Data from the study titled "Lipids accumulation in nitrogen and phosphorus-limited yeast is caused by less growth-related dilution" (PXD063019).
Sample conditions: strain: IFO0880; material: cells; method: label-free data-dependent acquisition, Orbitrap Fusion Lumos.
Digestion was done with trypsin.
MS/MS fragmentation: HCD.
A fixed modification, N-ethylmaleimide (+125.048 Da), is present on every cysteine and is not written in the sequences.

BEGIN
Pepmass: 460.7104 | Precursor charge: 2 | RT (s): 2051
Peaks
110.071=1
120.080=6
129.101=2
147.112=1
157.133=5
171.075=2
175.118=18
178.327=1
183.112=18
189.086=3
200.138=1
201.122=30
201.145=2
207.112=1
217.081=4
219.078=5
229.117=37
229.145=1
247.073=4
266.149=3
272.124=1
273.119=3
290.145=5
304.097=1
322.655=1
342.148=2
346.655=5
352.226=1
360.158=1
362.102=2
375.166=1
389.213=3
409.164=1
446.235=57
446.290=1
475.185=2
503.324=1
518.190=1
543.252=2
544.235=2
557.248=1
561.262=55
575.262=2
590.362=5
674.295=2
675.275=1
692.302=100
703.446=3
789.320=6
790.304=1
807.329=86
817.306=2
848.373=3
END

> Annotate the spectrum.
175.118 y1
201.122 a2
219.078 internal DM-CO
229.117 b2
247.073 internal DM
272.124 internal DGV
273.119 y2-NH3
290.145 y2
304.097 internal MDG
342.148 b3-H2O
346.655 y6++
360.158 b3
362.102 internal DMD
389.213 y3
446.235 y4
475.185 b4
543.252 y5-H2O
544.235 y5-NH3
561.262 y5
674.295 y6-H2O
675.275 y6-NH3
692.302 y6
789.320 y7-H2O
790.304 y7-NH3
807.329 y7

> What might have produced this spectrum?
LDMDGVDR
Est. probability: 99%
Alternatives: -

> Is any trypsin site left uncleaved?
None present.

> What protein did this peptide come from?
BY PROTMAP: gi|342320632|gb|EGU12571.1| Endoplasmic reticulum Ca-transporting P-type ATPase [Rhodotorula glutinis ATCC 204091] (FGENESH: predicted gene_1.103, A0A0K3C6G6, Rhodotorula toruloides), residues 403 to 410 (other genes whose proteins hold it: 3).

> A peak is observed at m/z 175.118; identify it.
The signal at m/z 175.118 is annotated y1: the last residue (R), charge 1+.

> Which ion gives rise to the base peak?
m/z 692.302 is identified as y6, representing the last 6 residues (MDGVDR), charge 1+.